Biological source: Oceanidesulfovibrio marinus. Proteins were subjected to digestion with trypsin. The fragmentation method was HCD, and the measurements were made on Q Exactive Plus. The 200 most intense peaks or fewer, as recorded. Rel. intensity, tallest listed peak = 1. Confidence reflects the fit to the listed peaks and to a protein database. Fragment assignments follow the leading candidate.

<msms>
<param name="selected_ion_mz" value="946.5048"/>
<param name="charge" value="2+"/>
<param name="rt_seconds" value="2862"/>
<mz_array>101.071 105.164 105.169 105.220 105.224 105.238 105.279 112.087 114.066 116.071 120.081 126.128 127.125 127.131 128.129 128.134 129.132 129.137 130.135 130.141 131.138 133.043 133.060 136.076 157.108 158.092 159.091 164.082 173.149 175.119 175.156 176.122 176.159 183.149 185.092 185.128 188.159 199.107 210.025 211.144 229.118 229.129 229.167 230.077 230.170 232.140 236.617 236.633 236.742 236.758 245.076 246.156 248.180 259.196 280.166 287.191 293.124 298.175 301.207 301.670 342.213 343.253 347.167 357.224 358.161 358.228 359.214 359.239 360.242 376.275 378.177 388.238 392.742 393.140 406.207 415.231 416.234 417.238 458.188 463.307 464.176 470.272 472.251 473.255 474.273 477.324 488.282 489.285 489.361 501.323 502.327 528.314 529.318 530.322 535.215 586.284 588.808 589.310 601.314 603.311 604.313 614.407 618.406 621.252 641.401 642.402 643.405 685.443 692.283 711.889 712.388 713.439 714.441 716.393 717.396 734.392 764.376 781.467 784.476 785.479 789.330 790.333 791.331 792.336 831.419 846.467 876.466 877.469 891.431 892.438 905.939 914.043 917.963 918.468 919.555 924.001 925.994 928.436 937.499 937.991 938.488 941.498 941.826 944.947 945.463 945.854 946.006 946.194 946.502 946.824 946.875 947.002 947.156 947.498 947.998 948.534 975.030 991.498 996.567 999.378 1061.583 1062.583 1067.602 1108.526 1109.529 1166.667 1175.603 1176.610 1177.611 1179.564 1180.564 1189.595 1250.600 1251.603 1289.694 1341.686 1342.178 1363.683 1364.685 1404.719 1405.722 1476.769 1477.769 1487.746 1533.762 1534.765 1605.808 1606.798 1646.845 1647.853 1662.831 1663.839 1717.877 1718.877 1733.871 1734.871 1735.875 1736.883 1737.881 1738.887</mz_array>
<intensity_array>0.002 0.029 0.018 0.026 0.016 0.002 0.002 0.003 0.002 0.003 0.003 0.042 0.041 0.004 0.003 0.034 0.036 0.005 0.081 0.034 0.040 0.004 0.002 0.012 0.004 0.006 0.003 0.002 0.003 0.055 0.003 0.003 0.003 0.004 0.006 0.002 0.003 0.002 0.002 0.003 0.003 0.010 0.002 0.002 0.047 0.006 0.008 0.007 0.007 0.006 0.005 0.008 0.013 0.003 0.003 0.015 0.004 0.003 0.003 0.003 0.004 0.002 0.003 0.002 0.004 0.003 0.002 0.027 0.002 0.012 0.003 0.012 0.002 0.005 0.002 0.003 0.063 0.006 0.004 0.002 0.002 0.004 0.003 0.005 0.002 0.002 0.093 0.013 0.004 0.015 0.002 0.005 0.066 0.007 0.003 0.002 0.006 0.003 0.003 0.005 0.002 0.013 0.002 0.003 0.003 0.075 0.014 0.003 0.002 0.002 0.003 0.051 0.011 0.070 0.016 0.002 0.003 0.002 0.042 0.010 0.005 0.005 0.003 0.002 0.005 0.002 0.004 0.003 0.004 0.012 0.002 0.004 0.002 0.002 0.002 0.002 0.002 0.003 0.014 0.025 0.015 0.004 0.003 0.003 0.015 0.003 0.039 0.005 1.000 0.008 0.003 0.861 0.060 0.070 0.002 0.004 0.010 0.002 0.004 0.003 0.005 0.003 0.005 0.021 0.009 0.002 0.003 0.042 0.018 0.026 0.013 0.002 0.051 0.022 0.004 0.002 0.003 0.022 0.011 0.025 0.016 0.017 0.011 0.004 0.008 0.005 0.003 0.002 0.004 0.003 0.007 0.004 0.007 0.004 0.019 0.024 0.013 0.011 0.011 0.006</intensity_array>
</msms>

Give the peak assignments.
y1 (175.12), y2 (246.16), y3 (359.24), y4 (488.28), y5 (603.31), y6 (716.39), y7 (831.42), y9 (1108.53), y10 (1179.56), y11 (1250.60), y12 (1363.68), y13 (1476.77), y14 (1605.81), b1 (287.19), b2 (416.23), b3 (529.32), b4 (642.40), b5 (713.44), b6 (784.48), b8 (1061.58), b9 (1176.61), b10 (1289.69), b11 (1404.72), b12 (1533.76), b13 (1646.85), b14 (1717.88), y1-H2O (157.11), y1-NH3 (158.09), y2-NH3 (229.13), y3-NH3 (342.21), y4-H2O (470.27), y5-NH3 (586.28), y8-NH3 (928.44), a1 (259.20), a2 (388.24), a3 (501.32), a4 (614.41), a5 (685.44), parent-H2O++ (937.50), parent-NH3++ (937.99), parent++ (946.50), IA internal (185.13), DI internal (229.12), ND internal (230.08), DE internal (245.08), IDE internal (358.16), YND internal (393.14), NDID internal (458.19), AYND internal (464.18), immonium R-NH3 (112.09), immonium Y (136.08), whole tag (230.17), reporter (126.13), reporter (127.13), reporter (127.13), reporter (128.13), reporter (128.13), reporter (129.13), reporter (129.14), reporter (130.14), reporter (130.14), reporter (131.14), y1 isotope (176.12), y3 isotope (360.24), b2 isotope (417.24), y4 isotope (489.29), a3 isotope (502.33), b3 isotope (530.32), y5 isotope (604.31), b4 isotope (643.41), b5 isotope (714.44), y6 isotope (717.40), b6 isotope (785.48), parent-NH3++ isotope (938.49), parent++ isotope (947.00), parent++ 2nd isotope (947.50), parent++ 3rd isotope (948.00), b8 isotope (1062.58), y9 isotope (1109.53), b9 isotope (1177.61), y10 isotope (1180.56), y11 isotope (1251.60), y12 isotope (1364.69), b11 isotope (1405.72), y13 isotope (1477.77), b12 isotope (1534.77), y14 isotope (1606.80), b13 isotope (1647.85), b14 isotope (1718.88)

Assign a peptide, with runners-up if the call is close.
(+229.16)-GELIAAYNDIDEIAR
Posterior probability: 0.99
Next best: none

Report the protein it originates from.
Amidophosphoribosyltransferase (purF, A0A6P1ZEC1), residues 398 to 412.

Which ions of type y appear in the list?
y1, y2, y3, y4, y5, y6, y7, y9, y10, y11, y12, y13 and y14.